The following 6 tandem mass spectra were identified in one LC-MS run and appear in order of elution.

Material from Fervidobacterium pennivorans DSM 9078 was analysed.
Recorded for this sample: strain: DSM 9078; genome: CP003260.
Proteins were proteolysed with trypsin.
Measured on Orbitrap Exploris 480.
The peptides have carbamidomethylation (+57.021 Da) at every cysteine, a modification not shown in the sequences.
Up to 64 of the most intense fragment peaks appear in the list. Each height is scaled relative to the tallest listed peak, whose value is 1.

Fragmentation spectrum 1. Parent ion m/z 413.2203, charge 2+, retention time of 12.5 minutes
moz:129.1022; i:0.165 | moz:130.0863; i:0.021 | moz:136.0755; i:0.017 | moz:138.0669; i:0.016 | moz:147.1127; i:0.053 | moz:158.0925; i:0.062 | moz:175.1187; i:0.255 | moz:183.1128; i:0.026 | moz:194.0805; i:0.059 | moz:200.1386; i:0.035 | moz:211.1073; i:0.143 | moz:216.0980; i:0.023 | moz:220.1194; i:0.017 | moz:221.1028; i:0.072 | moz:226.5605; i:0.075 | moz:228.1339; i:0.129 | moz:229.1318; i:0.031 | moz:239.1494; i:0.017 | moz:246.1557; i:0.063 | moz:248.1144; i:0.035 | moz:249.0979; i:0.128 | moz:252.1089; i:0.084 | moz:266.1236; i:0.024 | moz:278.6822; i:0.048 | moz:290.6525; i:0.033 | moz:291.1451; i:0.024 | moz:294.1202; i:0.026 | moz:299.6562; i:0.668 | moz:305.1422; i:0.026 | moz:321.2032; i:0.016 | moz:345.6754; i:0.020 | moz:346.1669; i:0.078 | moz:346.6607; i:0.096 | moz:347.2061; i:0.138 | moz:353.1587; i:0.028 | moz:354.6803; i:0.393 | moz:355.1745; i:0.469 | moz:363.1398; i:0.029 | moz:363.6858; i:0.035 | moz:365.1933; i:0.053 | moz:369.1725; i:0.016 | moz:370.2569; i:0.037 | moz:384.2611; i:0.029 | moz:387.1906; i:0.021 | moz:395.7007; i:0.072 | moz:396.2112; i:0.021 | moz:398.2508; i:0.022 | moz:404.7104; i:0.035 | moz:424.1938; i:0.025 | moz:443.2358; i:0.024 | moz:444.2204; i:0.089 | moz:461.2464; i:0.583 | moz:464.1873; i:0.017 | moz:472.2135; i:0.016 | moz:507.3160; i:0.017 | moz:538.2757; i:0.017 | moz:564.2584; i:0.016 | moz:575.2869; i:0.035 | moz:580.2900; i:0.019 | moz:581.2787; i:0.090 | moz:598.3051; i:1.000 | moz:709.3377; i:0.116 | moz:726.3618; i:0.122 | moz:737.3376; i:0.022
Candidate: VQHNTAR
Match confidence: 99%
Share of listed intensity explained: 77% | Neutral mass: 824.426 Da
Ions assigned:
y5: 598.3051
y5++: 299.6562
y4: 461.2464
y6-NH3++: 355.1745
y6-H2O++: 354.6803
y1: 175.1187
b2-NH3: 211.1073
y3: 347.2061
b2: 228.1339
y6: 726.3618
y6-NH3: 709.3377
y5-NH3: 581.2787
y4-NH3: 444.2204
int HN: 252.1089
y2: 246.1557
y1-NH3: 158.0925
b3: 365.1933
y6++: 363.6858
precursor-NH3++: 404.7104
a2: 200.1386
y5-H2O++: 290.6525
y2-NH3: 229.1318
int HNT: 353.1587
int HNTA: 424.1938
y4-H2O: 443.2358
y5-NH3++: 291.1451
int QH: 266.1236
int NT: 216.0980

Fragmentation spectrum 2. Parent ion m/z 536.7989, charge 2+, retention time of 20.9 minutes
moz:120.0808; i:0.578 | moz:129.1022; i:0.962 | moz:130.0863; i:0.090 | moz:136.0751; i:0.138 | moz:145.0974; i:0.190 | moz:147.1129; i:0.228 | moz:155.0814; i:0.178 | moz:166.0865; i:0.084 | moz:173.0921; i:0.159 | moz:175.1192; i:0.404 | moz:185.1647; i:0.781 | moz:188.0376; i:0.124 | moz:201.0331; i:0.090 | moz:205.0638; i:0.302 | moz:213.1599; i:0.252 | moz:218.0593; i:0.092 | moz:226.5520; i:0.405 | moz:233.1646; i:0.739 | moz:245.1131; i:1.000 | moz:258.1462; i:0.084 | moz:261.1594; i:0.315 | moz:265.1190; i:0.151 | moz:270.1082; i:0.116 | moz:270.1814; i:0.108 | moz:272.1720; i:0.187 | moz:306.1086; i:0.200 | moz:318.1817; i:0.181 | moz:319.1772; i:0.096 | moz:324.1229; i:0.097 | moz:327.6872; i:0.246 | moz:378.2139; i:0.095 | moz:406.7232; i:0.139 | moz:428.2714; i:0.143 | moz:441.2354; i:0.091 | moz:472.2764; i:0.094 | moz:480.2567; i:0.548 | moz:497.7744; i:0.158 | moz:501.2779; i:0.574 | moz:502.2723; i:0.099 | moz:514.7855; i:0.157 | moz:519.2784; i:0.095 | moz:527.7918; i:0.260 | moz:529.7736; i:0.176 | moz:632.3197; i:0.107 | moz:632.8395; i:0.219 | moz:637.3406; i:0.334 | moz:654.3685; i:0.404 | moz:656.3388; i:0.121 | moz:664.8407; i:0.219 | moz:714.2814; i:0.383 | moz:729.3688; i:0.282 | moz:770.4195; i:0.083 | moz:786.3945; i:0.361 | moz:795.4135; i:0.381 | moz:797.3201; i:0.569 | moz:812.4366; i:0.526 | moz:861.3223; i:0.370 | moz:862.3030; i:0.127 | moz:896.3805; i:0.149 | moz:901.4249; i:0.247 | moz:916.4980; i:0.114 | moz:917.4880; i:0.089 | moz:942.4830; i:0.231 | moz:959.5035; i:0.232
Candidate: IFGTPERPR
Match confidence: 99%
Share of listed intensity explained: 36% | Neutral mass: 1071.583 Da
Ions assigned:
a2: 233.1646
immonium F: 120.0808
y8++: 480.2567
y7: 812.4366
y5: 654.3685
y1: 175.1192
y7-NH3: 795.4135
y5-NH3: 637.3406
b2: 261.1594
precursor-H2O++: 527.7918
y5++: 327.6872
y8: 959.5035
y8-NH3: 942.4830
y2: 272.1720
b3: 318.1817
y3: 428.2714
y7++: 406.7232
y5-NH3++: 319.1772
y6++: 378.2139

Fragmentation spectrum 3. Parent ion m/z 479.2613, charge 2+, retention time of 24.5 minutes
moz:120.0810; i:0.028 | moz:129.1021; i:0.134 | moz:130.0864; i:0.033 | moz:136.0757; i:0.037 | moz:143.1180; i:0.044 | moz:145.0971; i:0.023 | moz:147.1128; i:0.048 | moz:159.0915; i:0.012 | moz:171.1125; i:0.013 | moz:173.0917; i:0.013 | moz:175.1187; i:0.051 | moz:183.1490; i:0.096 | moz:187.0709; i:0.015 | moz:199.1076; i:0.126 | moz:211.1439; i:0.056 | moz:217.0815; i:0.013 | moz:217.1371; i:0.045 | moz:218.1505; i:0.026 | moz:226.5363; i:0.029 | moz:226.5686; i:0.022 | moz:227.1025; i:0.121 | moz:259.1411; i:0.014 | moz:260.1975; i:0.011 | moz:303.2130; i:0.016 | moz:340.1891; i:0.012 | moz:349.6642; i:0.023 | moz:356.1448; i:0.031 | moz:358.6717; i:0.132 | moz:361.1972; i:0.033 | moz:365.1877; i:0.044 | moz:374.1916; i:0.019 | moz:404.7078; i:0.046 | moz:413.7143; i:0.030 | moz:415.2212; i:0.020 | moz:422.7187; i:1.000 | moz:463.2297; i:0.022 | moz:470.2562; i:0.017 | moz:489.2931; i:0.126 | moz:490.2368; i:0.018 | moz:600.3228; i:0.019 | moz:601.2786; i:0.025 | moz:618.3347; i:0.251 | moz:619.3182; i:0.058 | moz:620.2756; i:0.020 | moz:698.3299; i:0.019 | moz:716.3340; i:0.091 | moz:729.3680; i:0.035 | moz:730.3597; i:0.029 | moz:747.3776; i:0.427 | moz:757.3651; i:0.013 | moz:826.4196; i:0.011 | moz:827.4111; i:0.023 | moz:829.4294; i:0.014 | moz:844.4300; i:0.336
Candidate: LPEEWRK
Match confidence: 99%
Share of listed intensity explained: 77% | Neutral mass: 956.508 Da
Ions assigned:
y6++: 422.7187
y5: 747.3776
y6: 844.4300
y4: 618.3347
y1-H2O: 129.1021
int PE-CO: 199.1076
y3: 489.2931
int PE: 227.1025
a2: 183.1490
b2: 211.1439
y1: 147.1128
y5-H2O++: 365.1877
y5-H2O: 729.3680
y1-NH3: 130.0864
int PEE: 356.1448
y6-H2O++: 413.7143
y6-NH3: 827.4111
y4-H2O: 600.3228
y5++: 374.1916
int PEEWR: 698.3299
precursor-H2O++: 470.2562
y2: 303.2130
b3: 340.1891
immonium W: 159.0915
y6-H2O: 826.4196

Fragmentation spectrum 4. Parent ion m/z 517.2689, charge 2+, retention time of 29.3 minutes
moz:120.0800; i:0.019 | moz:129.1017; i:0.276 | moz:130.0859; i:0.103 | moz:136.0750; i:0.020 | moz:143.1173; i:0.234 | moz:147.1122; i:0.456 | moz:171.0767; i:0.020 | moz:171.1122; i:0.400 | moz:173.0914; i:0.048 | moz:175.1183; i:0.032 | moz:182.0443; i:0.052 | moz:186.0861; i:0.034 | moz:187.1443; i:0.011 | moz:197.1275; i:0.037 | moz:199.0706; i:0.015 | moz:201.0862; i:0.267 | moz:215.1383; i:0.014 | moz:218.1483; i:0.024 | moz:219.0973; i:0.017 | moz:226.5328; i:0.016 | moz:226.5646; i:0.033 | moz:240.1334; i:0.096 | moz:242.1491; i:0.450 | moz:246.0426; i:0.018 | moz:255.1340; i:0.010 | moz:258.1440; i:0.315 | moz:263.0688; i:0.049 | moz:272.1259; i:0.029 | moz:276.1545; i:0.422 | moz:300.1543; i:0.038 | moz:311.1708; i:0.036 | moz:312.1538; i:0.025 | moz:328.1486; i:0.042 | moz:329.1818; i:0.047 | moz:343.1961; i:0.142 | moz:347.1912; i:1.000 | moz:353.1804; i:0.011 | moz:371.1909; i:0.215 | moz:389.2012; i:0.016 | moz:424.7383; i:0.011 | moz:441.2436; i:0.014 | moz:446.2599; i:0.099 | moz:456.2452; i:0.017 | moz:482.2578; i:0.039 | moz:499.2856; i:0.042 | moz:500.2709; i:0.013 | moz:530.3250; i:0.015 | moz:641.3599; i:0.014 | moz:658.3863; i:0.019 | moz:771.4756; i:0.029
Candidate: DM[+15.9949]IQQAIAK
Match confidence: 90%
Share of listed intensity explained: 19% | Neutral mass: 1032.523 Da
Ions assigned:
y1: 147.1122
y1-H2O: 129.1017
y1-NH3: 130.0859
b2: 263.0688
y7: 771.4756
b3-CH4SO: 312.1538
y2: 218.1483
y6: 658.3863
b2-CH4SO: 199.0706
y5: 530.3250
y6-NH3: 641.3599

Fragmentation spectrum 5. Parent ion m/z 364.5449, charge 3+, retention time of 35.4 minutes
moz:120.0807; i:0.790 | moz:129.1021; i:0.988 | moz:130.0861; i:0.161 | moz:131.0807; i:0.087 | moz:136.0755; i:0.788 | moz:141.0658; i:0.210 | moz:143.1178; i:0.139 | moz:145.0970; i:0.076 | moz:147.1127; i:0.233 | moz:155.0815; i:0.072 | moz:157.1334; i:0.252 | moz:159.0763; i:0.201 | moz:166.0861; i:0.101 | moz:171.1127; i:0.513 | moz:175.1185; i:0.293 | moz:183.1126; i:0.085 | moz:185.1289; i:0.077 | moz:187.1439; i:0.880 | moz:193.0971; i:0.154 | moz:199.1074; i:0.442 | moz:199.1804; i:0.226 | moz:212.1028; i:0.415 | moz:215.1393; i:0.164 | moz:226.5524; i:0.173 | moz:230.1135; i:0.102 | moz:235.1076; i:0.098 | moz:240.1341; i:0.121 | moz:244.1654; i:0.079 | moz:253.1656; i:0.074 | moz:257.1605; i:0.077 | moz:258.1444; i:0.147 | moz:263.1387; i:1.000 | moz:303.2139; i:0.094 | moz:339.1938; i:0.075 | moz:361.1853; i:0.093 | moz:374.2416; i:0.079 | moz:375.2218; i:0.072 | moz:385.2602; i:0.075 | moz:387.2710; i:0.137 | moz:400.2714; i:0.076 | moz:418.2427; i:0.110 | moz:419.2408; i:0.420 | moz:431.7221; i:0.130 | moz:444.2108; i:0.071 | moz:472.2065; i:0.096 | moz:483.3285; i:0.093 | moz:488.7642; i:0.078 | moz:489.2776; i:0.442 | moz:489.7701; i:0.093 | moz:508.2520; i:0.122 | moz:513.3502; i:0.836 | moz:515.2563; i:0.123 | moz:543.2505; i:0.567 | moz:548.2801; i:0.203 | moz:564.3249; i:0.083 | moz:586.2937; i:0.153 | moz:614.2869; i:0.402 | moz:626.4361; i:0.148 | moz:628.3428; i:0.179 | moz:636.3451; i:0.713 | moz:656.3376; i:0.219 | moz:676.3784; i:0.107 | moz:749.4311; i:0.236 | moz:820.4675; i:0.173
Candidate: IGTALFGERK
Match confidence: 99%
Share of listed intensity explained: 33% | Neutral mass: 1090.613 Da
Ions assigned:
y1-H2O: 129.1021
immonium F: 120.0807
y5: 636.3451
b2: 171.1127
y4: 489.2776
int GTA-H2O: 212.1028
y6: 749.4311
y1: 147.1127
y7: 820.4675
y1-NH3: 130.0861
a2: 143.1178
int GTA: 230.1135
y2: 303.2139
y9++: 489.7701
a3: 244.1654
y6++: 375.2218

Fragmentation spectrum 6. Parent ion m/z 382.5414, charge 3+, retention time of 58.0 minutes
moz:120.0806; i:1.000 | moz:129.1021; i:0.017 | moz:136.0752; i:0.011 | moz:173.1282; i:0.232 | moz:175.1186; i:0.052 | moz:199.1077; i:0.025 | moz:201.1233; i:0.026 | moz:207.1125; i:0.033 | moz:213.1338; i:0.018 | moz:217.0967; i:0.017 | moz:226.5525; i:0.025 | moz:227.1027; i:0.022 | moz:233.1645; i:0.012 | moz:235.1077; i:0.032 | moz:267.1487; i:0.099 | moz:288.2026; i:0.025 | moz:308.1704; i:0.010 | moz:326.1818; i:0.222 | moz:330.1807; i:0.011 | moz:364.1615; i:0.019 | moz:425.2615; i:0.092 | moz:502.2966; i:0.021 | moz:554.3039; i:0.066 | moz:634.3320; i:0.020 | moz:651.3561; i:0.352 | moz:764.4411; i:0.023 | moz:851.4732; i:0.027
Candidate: FFSLPEHIR
Match confidence: 99%
Share of listed intensity explained: 96% | Neutral mass: 1144.602 Da
Ions assigned:
immonium F: 120.0806
y5: 651.3561
int SL-CO: 173.1282
y5++: 326.1818
a2: 267.1487
y3: 425.2615
y4: 554.3039
y1: 175.1186
int FS-CO: 207.1125
int FS: 235.1077
y7: 851.4732
int SL: 201.1233
y2: 288.2026
int PE-CO: 199.1077
y6: 764.4411
int PE: 227.1027
y5-NH3: 634.3320
b3-H2O: 364.1615
y3++: 213.1338
int FS-H2O: 217.0967